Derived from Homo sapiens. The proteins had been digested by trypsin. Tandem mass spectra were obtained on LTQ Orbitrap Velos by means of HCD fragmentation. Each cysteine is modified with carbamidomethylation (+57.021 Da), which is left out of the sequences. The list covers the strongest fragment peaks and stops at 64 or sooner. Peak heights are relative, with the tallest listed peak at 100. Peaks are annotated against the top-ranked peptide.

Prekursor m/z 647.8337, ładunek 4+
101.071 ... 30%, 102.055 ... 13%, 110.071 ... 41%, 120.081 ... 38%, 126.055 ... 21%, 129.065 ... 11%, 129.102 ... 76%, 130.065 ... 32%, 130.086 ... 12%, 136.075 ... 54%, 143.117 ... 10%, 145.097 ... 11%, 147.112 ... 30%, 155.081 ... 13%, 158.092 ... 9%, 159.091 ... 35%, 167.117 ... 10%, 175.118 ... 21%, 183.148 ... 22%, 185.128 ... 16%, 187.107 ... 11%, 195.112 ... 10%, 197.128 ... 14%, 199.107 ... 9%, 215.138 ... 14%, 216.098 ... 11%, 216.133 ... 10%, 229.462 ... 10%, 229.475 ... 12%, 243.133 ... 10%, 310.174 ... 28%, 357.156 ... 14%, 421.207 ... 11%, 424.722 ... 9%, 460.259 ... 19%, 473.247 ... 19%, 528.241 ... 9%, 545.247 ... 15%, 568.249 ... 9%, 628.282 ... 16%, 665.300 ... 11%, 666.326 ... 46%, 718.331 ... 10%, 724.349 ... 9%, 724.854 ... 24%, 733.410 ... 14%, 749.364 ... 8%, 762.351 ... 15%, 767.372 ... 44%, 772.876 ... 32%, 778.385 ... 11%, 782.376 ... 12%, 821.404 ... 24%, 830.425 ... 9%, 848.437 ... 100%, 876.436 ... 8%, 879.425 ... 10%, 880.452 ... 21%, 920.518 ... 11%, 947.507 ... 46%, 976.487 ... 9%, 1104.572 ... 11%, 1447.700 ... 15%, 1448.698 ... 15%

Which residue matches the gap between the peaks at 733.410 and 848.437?
The gap is 115.027, which matches aspartate (D), residue mass 115.027.

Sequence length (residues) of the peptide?
Peptide length = 21 residues.

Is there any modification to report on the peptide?
Negative.

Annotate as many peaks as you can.
y1 at 147.112 | y2 at 310.174 | y5 at 666.326 | y6 at 767.372 | y7 at 880.452 | y12 at 1447.700 | y12^2 at 724.349 | y13^2 at 772.876 | y14^2 at 821.404 | y19^3 at 778.385 | y20^3 at 830.425 | b5 at 733.410 | b6 at 848.437 | b6^2 at 424.722 | b7 at 947.507 | y1-H2O at 129.102 | y1-NH3 at 130.086 | y3-NH3 at 421.207 | y6-H2O at 749.364 | b2-NH3^2 at 120.081 | int. PG at 155.081 | int. PP-CO at 167.117 | int. PP at 195.112 | int. VP at 197.128 | int. TP at 199.107 | int. IT at 215.138 | int. PMQ at 357.156 | int. PPGFE at 528.241 | int. PGFEH at 568.249 | int. PPGFEH at 665.300 | imm Q at 101.071 | imm E at 102.055 | imm H at 110.071 | imm Y at 136.075 | imm W at 159.091 | y12 isotope at 1448.698

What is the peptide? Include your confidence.
VRKYWDVPPPGFEHITPMQYK [secure]

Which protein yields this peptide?
Splicing factor U2AF 65 kDa subunit (U2AF2, P26368), residues 88 to 108.

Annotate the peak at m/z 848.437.
The ion b6 gives the peak at m/z 848.437; it corresponds to the first 6 residues (VRKYWD), charge 1+.

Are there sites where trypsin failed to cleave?
Yes, 2; the enzyme did not cut after R2 and K3.

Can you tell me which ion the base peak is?
Identity of m/z 848.437: b6 - the first 6 residues (VRKYWD), charge 1+.